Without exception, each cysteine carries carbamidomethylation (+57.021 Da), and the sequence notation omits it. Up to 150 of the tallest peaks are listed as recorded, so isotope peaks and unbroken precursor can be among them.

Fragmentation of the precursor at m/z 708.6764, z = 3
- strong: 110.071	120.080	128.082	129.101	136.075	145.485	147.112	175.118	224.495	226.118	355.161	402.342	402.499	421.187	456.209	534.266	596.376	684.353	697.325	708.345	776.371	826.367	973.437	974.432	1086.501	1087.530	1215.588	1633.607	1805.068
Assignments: y1+ +R 175.118, y3+ +MD 421.187, y4+ +L 534.266, y5+ +Y 697.325, y6+ +E 826.367, y7+ +F 973.437, y8+ +I 1086.501, b7+ 684.353, b5-H2O+ 456.209, internal-PQ 226.118, internal-PQE 355.161, imm(F) 120.080, imm(Y) 136.075, y7+ iso1 974.432
Best match: TEGVSPIPQEIFEYLMDR (0.90)
Monoisotopic mass: 2123.0245 Da; Mass error: -8.1 ppm; Explained intensity: 64%; Cleavages seen: 8 of 17; Protein match: Peregrin (BRPF1, P55201); Residues: 234-251; Order taken from the database: T1-I7, P8-E10, M16-D17

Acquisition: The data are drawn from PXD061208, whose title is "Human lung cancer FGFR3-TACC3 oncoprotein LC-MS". Organism: Homo sapiens. The study looks for interaction partners that may mediate oncogenesis driven by the FGFR3-TACC3 fusion in lung cancer. FLAG immunoprecipitates from A549 cells expressing FGFR3 or one of two FGFR3-TACC3 fusion variants (FTS, FTL) were analysed by label-free quantitative proteomics. Conditions of this sample: strain: A549; material: cell lysate immunoprecipitate; extract: anti-FLAG immunoprecipitation. The proteins had been digested by trypsin. Spectra from Orbitrap Exploris 480, fragmentation method HCD.